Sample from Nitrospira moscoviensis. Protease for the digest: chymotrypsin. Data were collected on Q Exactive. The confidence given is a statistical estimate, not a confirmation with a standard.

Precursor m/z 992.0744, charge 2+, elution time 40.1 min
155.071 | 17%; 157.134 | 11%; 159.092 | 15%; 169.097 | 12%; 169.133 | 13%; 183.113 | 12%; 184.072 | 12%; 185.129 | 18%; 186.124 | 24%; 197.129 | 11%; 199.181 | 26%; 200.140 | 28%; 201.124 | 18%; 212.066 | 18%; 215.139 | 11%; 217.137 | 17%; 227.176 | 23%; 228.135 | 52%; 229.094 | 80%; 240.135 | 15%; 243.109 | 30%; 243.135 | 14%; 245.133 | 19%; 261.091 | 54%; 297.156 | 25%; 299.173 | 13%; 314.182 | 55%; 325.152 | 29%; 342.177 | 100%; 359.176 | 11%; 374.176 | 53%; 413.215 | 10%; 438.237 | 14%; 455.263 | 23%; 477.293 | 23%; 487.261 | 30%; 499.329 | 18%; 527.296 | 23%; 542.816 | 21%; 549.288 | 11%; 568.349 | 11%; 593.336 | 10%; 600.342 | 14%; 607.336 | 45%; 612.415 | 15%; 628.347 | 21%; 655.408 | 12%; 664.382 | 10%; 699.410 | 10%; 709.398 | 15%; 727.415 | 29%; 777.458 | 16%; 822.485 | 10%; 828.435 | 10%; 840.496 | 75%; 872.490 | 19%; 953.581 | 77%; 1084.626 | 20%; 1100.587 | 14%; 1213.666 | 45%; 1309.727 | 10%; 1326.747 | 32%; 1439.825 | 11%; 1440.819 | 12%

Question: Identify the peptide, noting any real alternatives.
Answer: GGAGVGKTVIIMELINNIAL
ID confidence: 0.99
Also possible: nothing close

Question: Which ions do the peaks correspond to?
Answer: y2-H2O at 185.129, internal-AGV at 228.135, b4 at 243.109, internal-NIA at 299.173, a5 at 314.182, b5 at 342.177, internal-IME at 374.176, internal-NNIA at 413.215, internal-LINN at 455.263, b11(2+) at 477.293, internal-IIME at 487.261, b7 at 527.296, b12(2+) at 542.816, b13(2+) at 607.336, b8 at 628.347, b9-H2O at 709.398, b9 at 727.415, b10-H2O at 822.485, b10 at 840.496, b11 at 953.581, b12 at 1084.626, b13 at 1213.666, b14-NH3 at 1309.727, b14 at 1326.747, b15 at 1439.825, b15 13C at 1440.819